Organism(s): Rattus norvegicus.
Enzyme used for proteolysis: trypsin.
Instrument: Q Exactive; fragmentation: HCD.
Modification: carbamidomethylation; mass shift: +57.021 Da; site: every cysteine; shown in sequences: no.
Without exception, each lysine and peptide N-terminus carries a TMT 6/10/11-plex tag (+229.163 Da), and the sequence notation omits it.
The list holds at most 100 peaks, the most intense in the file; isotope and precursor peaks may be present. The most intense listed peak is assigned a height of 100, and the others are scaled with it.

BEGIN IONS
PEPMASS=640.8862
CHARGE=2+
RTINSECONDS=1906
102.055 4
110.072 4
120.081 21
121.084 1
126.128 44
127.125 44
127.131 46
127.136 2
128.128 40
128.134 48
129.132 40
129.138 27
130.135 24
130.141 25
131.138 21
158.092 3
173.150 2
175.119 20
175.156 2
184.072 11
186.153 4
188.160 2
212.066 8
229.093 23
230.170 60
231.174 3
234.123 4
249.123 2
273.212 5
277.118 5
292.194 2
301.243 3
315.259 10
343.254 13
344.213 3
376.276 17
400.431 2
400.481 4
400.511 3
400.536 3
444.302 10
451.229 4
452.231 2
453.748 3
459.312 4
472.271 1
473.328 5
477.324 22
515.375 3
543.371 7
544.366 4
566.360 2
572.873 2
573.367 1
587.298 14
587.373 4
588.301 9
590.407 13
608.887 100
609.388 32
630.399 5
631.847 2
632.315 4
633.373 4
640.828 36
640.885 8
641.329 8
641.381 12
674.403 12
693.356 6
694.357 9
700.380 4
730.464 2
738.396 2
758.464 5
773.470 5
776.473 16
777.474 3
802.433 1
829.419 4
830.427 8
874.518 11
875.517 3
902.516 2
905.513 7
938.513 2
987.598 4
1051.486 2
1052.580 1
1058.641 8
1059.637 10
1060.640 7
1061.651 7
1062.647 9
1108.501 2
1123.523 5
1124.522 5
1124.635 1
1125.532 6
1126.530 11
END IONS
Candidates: {"ITVSQM[Oxidation]K": "fairly high"}
Calculated mass: 1279.7576 Da
Explained intensity: 63%
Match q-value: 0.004
Species: Rattus norvegicus
Precursor neutral mass: 1279.758 Da
Order not shown by the fragments: none
Peak labels:
y(1)	376.276
y(4)	738.396
y(6)	938.513
b(1)	343.254
b(2)	444.302
b(3)	543.371
b(4)	630.399
b(5)	758.464
b(6)	905.513
y(2)-CH4SO	459.312
y(3)-CH4SO	587.373
y(4)-CH4SO	674.403
y(5)-CH4SO	773.470
y(6)-CH4SO	874.518
a(1)	315.259
a(3)	515.375
a(5)	730.464
prec-CH4SO²⁺	608.887
prec²⁺	640.885
tag ion	230.170
tag reporter	126.128
tag reporter	127.125
tag reporter	127.131
tag reporter	127.136
tag reporter	128.128
tag reporter	128.134
tag reporter	129.132
tag reporter	129.138
tag reporter	130.135
tag reporter	130.141
tag reporter	131.138
tag ion 13C	231.174
prec-CH4SO²⁺ 13C	609.388
prec²⁺ 13C	641.381
y(6)-CH4SO 13C	875.517